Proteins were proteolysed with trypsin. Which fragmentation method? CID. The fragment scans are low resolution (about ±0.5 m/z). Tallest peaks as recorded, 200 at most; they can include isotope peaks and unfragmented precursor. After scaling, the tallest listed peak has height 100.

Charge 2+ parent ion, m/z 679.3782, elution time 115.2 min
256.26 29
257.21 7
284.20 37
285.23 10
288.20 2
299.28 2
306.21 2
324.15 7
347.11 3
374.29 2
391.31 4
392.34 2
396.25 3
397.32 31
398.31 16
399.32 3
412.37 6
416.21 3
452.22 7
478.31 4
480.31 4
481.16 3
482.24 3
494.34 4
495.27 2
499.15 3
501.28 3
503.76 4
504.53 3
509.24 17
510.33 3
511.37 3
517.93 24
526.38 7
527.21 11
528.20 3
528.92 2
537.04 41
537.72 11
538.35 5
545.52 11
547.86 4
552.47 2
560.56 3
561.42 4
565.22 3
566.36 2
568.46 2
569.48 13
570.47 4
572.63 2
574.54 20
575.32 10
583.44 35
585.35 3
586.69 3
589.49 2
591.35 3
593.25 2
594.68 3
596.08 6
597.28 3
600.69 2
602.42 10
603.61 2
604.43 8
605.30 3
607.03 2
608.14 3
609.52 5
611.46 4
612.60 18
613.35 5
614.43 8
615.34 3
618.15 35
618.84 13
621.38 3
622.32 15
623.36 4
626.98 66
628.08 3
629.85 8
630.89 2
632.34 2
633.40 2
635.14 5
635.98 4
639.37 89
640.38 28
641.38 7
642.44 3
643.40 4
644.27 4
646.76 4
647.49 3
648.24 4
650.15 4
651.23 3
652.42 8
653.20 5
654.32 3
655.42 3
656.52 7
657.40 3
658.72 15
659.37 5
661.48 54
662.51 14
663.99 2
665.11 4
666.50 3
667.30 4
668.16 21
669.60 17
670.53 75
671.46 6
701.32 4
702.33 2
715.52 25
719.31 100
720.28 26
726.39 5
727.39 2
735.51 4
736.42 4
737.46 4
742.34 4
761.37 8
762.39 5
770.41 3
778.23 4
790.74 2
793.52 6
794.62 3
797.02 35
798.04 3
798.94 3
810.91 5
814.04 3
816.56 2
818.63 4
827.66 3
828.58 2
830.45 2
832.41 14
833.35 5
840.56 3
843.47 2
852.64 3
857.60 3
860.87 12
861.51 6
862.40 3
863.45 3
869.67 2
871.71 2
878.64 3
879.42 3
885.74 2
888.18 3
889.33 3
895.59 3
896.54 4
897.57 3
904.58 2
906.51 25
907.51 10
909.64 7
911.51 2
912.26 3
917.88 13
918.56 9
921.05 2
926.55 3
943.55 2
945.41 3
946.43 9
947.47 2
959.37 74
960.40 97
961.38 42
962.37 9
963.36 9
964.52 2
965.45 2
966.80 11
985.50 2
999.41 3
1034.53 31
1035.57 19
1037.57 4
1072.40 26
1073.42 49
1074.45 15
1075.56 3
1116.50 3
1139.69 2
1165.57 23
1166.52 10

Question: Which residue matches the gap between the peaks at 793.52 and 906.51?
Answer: Measured gap 112.99 versus residue mass 113.08: a match to leucine or isoleucine (L/I).

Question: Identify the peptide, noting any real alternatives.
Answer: KLGINLPGLGAMSS
Chance of being right: 99%
Competing matches: -

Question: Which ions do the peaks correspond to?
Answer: y8 (719.31) | b6 (639.37) | p-H2O^2 (670.53) | b13^2 (626.98) | b12^2 (583.44) | b11 (1034.53) | b8^2 (397.32) | b6 iso1 (640.38) | y8 iso1 (720.28) | b9 (906.51) | b11^2 (517.93) | b12 (1165.57) | b11 iso1 (1035.57) | b5-NH3 (509.24) | b6-NH3 or y7 (622.32) | y9 (832.41) | b12 iso1 (1166.52) | b9 iso1 (907.51) | y10 (946.43) | b5 (526.38) | y5 (452.22) | y3 (324.15) | b8 (793.52) | y9 iso1 (833.35) | y8-H2O (701.32) | b7 (736.42) | b6-H2O (621.38) | y6 (565.22) | y12 (1116.50) | b8 iso1 (794.62) | b5-NH3 iso1 (510.33) | y8-H2O iso1 (702.33) | y10 iso1 (947.47)

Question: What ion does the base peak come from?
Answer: The annotation at m/z 719.31 is y8, which stands for the last 8 residues (PGLGAMSS), charge 1+.

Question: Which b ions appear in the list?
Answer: b5, b6, b7, b8, b9, b11, b12 and b13.